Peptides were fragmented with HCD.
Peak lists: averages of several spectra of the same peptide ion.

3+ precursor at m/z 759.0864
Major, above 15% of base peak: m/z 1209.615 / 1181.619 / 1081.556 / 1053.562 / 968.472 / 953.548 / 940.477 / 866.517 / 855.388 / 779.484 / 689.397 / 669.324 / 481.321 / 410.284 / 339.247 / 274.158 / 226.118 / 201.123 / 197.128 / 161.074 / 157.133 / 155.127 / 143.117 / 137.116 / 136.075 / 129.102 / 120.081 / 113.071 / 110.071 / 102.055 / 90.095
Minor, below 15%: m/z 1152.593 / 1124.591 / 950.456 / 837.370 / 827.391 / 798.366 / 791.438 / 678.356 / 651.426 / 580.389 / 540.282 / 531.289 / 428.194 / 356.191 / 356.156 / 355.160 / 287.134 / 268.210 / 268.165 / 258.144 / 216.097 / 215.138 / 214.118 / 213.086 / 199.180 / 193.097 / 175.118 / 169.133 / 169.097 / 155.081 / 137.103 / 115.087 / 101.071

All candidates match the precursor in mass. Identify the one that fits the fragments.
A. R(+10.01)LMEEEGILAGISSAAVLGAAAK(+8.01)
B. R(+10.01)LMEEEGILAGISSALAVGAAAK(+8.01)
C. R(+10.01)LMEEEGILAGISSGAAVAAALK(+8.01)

Pick C, R(+10.01)LMEEEGILAGISSGAAVAAALK(+8.01). How many b and y ions does each candidate match? 13 for A, 13 for B and 19 for C.

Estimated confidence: high
Annotated peaks: 102.06 -> E immonium, 137.12 -> y1-H2O+, 155.13 -> y1+, 201.12 -> int(IS), 214.12 -> int(AAA), 216.10 -> int(SGA), 258.14 -> int(GIS), 268.21 -> y2+, 287.13 -> int(SGAA), 339.25 -> y3+, 410.28 -> y4+, 428.19 -> b7++, 481.32 -> y5+, 540.28 -> b4+, 580.39 -> y6+, 651.43 -> y7+, 669.32 -> b5+, 779.48 -> y9+, 798.37 -> b6+, 827.39 -> a7+, 837.37 -> b7-H2O+, 855.39 -> b7+, 866.52 -> y10+, 940.48 -> a8+, 950.46 -> b8-H2O+, 953.55 -> y11+, 968.47 -> b8+, 1053.56 -> a9+, 1081.56 -> b9+, 1124.59 -> a10+, 1152.59 -> b10+, 1181.62 -> a11+, 1209.62 -> b11+